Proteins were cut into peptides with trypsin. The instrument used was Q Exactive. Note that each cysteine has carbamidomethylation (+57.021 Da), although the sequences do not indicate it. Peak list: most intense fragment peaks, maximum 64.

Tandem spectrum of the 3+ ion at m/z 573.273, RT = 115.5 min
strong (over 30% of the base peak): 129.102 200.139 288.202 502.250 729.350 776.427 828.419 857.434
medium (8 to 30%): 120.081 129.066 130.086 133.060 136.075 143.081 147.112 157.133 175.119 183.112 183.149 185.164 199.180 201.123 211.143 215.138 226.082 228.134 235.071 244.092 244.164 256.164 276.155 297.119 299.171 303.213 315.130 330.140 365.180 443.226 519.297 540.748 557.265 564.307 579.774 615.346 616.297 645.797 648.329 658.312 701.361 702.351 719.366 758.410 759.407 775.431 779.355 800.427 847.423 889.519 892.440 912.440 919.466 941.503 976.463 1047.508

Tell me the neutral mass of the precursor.
The expression (m/z − 1.00728) × 3 evaluates to 1716.797 Da.

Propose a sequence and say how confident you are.
ENALDQAEQAETDRK (99%)

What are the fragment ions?
729.350 y(13)-NH3++ | 129.102 y(1)-H2O | 147.112 y(1) | 244.092 b(2) | 719.366 y(6) | 226.082 b(2)-H2O | 130.086 y(1)-NH3 | 847.423 y(7) | 976.463 y(8) | 1047.508 y(9) | 297.119 b(3)-H2O | 645.797 y(11)++ | 701.361 y(6)-H2O | 579.774 y(10)-NH3++ | 648.329 y(5) | 315.130 b(3) | 299.171 int NAL | 303.213 y(2)
Probably mixed in: TSRPDTAVIYNPEEK, 3+, precursor 573.96. Ions: 276.155 y(2) | 502.250 y(4) | 557.265 b(5) | 658.312 b(6) | 779.355 y(6) | 828.419 b(8) | 892.440 y(7) | 941.503 b(9)